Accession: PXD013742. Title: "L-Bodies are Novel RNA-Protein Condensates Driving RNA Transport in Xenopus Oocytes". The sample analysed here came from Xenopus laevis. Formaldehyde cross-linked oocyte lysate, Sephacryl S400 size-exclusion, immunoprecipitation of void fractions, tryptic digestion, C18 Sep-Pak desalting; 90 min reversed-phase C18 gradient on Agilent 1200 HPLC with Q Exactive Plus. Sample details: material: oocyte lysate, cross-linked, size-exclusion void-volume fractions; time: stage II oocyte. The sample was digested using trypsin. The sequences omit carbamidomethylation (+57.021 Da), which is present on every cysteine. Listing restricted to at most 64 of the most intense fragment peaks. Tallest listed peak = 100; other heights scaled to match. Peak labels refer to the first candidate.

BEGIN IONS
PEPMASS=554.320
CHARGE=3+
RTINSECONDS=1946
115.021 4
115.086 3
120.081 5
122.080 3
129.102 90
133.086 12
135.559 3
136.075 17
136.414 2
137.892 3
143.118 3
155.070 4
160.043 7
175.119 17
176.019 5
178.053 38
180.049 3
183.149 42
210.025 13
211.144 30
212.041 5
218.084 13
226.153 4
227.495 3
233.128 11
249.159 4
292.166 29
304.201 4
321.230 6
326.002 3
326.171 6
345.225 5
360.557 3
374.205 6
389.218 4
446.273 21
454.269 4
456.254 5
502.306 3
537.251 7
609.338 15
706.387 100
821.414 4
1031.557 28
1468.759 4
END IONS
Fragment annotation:
y1 +R: 175.119
y3 +GI: 345.225
y4 +T: 446.273
y5 +Y: 609.338
y6 +P: 706.387
y7 +D: 821.414
y9 +PL: 1031.557
b2 +KP: 226.153
b4 +IY: 502.306
b3-H2O: 321.230
int(PLD): 326.171
int(YKP): 389.218
int(KPLD): 454.269
imm. Y: 136.075
Proposed peptide: KPIYKPLDPYTGIR (almost certain)
Mods: none
Chemical formula: C79H125N19O20
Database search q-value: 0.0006
Measured neutral mass: 1659.938 Da
Order not fixed by the main ion series: K1-P2, I3-Y4, P6-L7, G12-I13